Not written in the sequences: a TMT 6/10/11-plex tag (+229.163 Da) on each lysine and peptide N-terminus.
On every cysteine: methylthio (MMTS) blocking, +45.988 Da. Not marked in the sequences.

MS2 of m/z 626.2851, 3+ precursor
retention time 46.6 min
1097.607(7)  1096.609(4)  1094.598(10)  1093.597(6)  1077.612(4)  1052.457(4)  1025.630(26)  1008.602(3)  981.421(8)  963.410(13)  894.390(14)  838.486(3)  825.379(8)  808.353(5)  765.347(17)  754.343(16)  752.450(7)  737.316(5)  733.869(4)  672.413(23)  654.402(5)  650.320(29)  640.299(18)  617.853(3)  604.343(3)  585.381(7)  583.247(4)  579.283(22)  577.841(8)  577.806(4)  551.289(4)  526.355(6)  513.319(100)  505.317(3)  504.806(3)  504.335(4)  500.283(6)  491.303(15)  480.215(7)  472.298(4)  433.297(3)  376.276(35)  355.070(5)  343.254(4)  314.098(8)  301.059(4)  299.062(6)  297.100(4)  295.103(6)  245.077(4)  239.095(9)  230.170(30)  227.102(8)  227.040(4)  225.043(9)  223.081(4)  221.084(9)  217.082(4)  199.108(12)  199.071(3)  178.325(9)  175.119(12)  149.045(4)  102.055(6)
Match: TCVADESAANCDK, probability 99%
PTMs: only the fixed ones
Chemical formula: C68[13C]8H127N17[15N]2O27S4
Calculated mass: 1875.8241 Da
Mass error: +5.0 ppm
Protein match: Albumin (Alb, P07724)
Location: 76-88
Precursor neutral mass: 1875.833 Da
Explained peaks: 102.055 = imm(E), 230.170 = cleaved tag, 376.276 = y1, 480.215 = b2, 491.303 = y2, 551.289 = a3, 579.283 = b3, 640.299 = y3, 650.320 = b4, 737.316 = y4-NH3, 754.343 = y4, 765.347 = b5, 808.353 = y5-NH3, 825.379 = y5, 894.390 = b6, 963.410 = b7-H2O, 981.421 = b7, 1052.457 = b8

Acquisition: The sample was obtained from Mus musculus. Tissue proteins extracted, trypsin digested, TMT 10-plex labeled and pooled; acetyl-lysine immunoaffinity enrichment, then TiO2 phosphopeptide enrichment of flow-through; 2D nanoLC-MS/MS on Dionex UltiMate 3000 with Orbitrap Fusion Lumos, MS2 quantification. Sample conditions: strain: C57BL/6J; material: quadriceps muscle; extract: TiO2 phosphopeptide enrichment (acetyl-lysine flow-through); sex: male; mixed groups: young, aged, aged + Corylin, pooled reference. Digestion protease: trypsin. The instrument was Orbitrap Fusion Lumos.